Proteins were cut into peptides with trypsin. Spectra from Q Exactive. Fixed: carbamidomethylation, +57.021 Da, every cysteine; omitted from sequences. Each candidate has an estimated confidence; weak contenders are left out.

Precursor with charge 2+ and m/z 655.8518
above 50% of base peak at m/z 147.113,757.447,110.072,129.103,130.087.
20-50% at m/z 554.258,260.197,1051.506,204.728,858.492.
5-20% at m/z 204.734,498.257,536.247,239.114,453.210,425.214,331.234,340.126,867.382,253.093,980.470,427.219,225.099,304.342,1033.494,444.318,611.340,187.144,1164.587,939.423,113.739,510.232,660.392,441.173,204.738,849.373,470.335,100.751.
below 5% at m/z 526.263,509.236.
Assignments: immonium H at 110.072 | y_1-H2O at 129.103 | y_1-NH3 at 130.087 | y_1 at 147.113 | internal DH-CO at 225.099 | internal HT at 239.114 | internal DH at 253.093 | y_2 at 260.197 | y_3 at 331.234 | internal SDH at 340.126 | a_4 at 425.214 | internal PSEL at 427.219 | internal SDHT at 441.173 | y_4 at 444.318 | b_4 at 453.210 | internal PSELA at 498.257 | a_5 at 526.263 | b_5-H2O at 536.247 | b_5 at 554.258 | internal PSELAI at 611.340 | y_6 at 660.392 | y_7 at 757.447 | b_8-H2O at 849.373 | y_8 at 858.492 | b_8 at 867.382 | b_9 at 980.470 | b_10-H2O at 1033.494 | b_10 at 1051.506 | b_11 at 1164.587
Peptide: ISDHTPSELAIK, 99%
Mods: none | Mass error: +1.0 ppm | Intensity explained: 88% | Cleavages seen: 7 of 11 | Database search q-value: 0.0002 | Observed mass: 1309.689 Da | Residues whose order the peaks leave open: I1-H4, S7-E8